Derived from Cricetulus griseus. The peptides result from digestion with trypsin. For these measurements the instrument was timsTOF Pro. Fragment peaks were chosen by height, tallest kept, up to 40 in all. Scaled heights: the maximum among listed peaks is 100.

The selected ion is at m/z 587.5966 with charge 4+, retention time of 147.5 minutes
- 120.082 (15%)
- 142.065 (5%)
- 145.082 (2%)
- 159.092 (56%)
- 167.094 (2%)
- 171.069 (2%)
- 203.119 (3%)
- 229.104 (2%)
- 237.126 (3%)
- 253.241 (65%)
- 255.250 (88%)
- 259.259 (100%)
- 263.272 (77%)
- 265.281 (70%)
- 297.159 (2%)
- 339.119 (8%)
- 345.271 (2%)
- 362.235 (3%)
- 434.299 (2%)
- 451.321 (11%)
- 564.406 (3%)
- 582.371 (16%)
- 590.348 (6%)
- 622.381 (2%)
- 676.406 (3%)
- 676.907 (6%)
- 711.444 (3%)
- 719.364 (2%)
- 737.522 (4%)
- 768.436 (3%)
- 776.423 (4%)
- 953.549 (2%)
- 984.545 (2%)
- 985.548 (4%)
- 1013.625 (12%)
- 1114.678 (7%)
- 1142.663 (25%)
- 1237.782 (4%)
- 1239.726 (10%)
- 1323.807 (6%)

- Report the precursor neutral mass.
  Neutral mass: 2346.357 Da; formula: (m/z − 1.00728) × 4.

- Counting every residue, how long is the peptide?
  11 residues long.

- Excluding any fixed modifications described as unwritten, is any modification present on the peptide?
  Yes. To be listed: a TMTpro tag on the N-terminus, a TMTpro tag on K1 and a TMTpro tag on K11.

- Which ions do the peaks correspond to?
  120.082 imm. F; 159.092 imm. W; 434.299 y1-NH3; 451.321 y1; 582.371 y2; 676.907 b6++; 737.522 b1; 768.436 y3; 1013.625 b3; 1114.678 a4; 1142.663 b4; 1239.726 b5

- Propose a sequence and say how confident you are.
  (tmtpro)-K(tmtpro)EFEPLLNWMK(tmtpro) [confident]

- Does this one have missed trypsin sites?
  Count: 1. Location: after K1.

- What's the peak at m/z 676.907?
  Peak at m/z 676.907, assigned b6++: the first 6 residues (KEFEPL), charge 2+.

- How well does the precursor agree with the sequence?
  With a calculated m/z of 587.5971, the error comes to -0.8 ppm.